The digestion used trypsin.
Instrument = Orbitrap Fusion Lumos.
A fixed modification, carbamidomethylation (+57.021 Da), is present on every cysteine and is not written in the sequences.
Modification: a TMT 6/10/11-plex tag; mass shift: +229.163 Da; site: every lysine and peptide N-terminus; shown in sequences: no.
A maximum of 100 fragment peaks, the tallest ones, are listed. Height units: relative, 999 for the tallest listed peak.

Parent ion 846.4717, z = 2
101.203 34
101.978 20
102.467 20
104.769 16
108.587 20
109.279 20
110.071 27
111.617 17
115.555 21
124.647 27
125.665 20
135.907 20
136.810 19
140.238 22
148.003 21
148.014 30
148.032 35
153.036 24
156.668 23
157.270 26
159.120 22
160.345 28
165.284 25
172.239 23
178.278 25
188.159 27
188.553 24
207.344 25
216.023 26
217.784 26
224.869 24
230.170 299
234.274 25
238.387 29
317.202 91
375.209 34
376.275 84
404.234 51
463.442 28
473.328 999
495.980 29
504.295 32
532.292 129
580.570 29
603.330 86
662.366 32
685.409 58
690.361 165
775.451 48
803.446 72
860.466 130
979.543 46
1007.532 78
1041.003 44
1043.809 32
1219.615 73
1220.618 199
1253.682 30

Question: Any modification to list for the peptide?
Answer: None to report.

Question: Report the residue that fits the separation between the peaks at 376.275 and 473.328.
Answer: Observed 97.053, residue mass 97.053, matched to proline (P).

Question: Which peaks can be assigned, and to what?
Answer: 376.275 y1 | 473.328 y2 | 685.409 y4 | 317.202 b1 | 404.234 b2 | 532.292 b3 | 603.330 b4 | 690.361 b5 | 803.446 b6 | 860.466 b7 | 1007.532 b8 | 1219.615 b10 | 504.295 a3 | 662.366 a5 | 775.451 a6 | 979.543 a8 | 230.170 cleaved tag

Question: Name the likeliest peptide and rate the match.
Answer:
  SSQASLGFPDPK 0.99

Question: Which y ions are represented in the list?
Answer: y1, y2 and y4.